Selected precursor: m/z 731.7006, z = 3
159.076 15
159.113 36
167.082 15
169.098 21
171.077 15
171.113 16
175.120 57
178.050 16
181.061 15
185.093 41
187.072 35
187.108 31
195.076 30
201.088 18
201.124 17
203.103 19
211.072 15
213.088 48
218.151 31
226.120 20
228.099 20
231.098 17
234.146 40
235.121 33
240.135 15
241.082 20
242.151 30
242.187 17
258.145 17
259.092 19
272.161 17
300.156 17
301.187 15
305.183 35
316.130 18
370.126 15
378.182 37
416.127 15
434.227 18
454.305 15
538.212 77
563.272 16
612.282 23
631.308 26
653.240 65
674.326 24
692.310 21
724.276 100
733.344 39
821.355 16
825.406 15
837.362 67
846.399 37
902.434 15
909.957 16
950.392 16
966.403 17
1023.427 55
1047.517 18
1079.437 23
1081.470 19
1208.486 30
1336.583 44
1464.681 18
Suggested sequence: VSSTGLALKKEEEEEEEASK [99%]
Intensity explained: 26%; Cleavages seen: 14 of 19; Species: Cavia porcellus; Measured neutral mass: 2192.080 Da
Explained peaks: 1336.583 = y11; 234.146 = y2; 159.113 = a2; 305.183 = y3; 187.108 = b2; 1208.486 = y10; 242.151 = internal-GLA; 1079.437 = y9; 692.310 = y6; 169.098 = b2-H2O; 434.227 = y4; 1047.517 = y19(2+); 1464.681 = y12; 272.161 = internal-TGL; 950.392 = y8; 909.957 = y16(2+); 563.272 = y5; 821.355 = y7

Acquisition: The study covers Rattus norvegicus and Cavia porcellus. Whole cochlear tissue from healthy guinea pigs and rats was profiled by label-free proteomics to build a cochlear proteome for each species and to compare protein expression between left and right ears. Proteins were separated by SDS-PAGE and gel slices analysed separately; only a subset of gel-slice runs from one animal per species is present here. Recorded for this sample: run type: fraction series; material: cochlea (whole tissue); health: healthy; extract: SDS-PAGE in-gel trypsin digest; fraction: gel slice 4. Digestion of the proteins employed trypsin. Peptides were fragmented with HCD and the spectra were recorded on Q Exactive.